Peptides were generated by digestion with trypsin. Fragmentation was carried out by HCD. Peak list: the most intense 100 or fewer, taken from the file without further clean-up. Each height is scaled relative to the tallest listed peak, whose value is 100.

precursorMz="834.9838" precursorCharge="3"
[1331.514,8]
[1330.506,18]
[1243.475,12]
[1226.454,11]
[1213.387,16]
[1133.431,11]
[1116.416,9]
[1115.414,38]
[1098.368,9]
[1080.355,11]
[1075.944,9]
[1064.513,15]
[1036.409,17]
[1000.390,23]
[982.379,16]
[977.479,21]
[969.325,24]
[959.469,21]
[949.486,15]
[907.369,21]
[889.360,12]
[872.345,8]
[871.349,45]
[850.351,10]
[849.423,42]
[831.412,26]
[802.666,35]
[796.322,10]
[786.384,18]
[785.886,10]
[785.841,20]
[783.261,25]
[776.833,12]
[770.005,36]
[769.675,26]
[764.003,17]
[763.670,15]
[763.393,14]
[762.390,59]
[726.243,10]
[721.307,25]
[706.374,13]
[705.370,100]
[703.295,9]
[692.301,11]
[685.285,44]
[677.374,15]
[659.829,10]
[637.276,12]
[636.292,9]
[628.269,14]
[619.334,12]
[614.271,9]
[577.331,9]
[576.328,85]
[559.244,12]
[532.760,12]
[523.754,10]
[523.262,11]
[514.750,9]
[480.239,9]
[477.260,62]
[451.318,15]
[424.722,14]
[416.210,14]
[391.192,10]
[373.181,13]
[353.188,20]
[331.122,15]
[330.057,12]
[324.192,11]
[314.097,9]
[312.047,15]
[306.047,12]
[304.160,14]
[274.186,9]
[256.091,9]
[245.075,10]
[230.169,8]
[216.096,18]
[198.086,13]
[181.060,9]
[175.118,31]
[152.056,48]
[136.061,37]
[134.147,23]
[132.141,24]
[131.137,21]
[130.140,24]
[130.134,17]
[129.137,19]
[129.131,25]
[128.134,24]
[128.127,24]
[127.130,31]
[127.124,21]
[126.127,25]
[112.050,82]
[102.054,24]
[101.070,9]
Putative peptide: (tmtpro)-GDVEGSQSQDEGEGS(ph)GES(ph)ER
Chance of being right: 0.25
Observed mass: 2501.930 Da
Peak identities: y1 175.12, y2 304.16, b2 477.26, b3 576.33, b4 705.37, b5 762.39, b6 849.42, b7 977.48, b8 1064.51, y3-98 373.18, y5-98 559.24, y6-98 726.24, y7-98 783.26, y9-98 969.33, y10-98 1098.37, y11-98 1213.39, b6-18 831.41, b7-18 959.47, a4 677.37, a7 949.49, internal-SQD 331.12, immonium Q 101.07, immonium E 102.05, tag reporter 126.13, tag reporter 127.12, tag reporter 127.13, tag reporter 128.13, tag reporter 128.13, tag reporter 129.13, tag reporter 129.14, tag reporter 130.13, tag reporter 130.14, tag reporter 131.14, tag reporter 132.14, tag reporter 134.15, b3 M+1 577.33, b4 M+1 706.37, b5 M+1 763.39